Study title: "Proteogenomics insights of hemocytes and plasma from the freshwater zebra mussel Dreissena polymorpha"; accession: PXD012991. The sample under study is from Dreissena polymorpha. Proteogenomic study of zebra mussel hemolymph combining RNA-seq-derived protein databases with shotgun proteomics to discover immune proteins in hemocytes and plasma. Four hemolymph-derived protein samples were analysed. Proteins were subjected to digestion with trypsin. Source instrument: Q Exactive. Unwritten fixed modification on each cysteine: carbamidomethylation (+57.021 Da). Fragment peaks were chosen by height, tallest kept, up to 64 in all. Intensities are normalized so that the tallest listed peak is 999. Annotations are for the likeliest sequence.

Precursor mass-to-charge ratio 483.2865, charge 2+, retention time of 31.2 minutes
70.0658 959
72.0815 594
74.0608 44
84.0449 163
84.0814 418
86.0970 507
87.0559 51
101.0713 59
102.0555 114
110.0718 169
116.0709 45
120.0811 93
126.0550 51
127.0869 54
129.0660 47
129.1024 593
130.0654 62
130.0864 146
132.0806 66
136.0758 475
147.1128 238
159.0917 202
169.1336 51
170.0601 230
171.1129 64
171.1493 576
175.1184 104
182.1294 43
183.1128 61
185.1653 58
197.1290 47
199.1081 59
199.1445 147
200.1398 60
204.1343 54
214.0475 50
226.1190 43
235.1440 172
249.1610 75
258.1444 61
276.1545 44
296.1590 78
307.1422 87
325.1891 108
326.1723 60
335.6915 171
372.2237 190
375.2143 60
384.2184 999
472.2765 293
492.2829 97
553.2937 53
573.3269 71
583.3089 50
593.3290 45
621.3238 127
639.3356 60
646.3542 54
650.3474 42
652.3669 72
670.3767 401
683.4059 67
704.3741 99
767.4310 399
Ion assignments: 147.1128 is y1 +K; 276.1545 is y2 +E; 472.2765 is y4 +PV; 573.3269 is y5 +T; 670.3767 is y6 +P; 335.6915 is y6^2; 767.4310 is y7 +P; 384.2184 is y7^2; 199.1445 is b2 +VV; 129.1024 is y1-H2O; 130.0864 is y1-NH3; 258.1444 is y2-H2O; 652.3669 is y6-H2O; 375.2143 is y7-H2O^2; 171.1493 is a2; 169.1336 is VP-CO internal; 171.1129 is PT-CO internal; 197.1290 is VP internal; 199.1081 is PT internal; 296.1590 is PPT internal; 326.1723 is PVE internal; 492.2829 is PPTPV internal; 621.3238 is PPTPVE internal; 70.0658 is P immonium; 72.0815 is V immonium; 74.0608 is T immonium; 84.0449 is E-H2O immonium; 84.0814 is K-NH3 immonium; 102.0555 is E immonium
Proposed sequence: VVPPTPVEK (99%)
Formula: C45H76N10O13
Mass error: -0.9 ppm
Explained intensity: 66%
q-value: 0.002
Species: Dreissena polymorpha
Precursor neutral mass: 964.558 Da